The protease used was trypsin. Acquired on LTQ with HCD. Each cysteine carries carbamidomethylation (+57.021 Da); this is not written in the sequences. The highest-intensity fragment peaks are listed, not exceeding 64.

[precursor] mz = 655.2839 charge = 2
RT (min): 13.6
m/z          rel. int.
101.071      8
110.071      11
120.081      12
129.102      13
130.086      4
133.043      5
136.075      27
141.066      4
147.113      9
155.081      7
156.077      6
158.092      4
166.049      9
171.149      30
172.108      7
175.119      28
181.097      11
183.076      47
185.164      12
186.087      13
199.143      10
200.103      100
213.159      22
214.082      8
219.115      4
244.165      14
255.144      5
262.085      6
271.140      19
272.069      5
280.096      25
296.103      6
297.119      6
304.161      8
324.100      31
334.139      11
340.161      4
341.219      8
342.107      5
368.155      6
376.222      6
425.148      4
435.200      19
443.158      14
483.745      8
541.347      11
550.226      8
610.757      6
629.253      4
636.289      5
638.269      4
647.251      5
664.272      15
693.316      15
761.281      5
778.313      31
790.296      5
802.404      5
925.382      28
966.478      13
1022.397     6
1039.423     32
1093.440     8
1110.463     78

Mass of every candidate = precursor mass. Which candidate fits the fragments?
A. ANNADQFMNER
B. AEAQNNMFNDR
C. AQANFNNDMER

Answer: C
b and y ions matched in the spectrum: 3 for A, 1 for B and 11 for C.

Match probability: 0.99
Assignments: 101.071: immonium Q, 120.081: immonium F, 158.092: y(1)-NH3+, 172.108: a(2)+, 175.119: y(1)+, 183.076: b(2)-NH3+, 186.087: AN internal, 200.103: b(2)+, 271.140: b(3)+, 304.161: y(2)+, 368.155: b(4)-NH3+, 435.200: y(3)+, 550.226: y(4)+, 610.757: y(10)-H2O++, 664.272: y(5)+, 761.281: y(6)-NH3+, 778.313: y(6)+, 925.382: y(7)+, 1022.397: y(8)-NH3+, 1039.423: y(8)+, 1093.440: y(9)-NH3+, 1110.463: y(9)+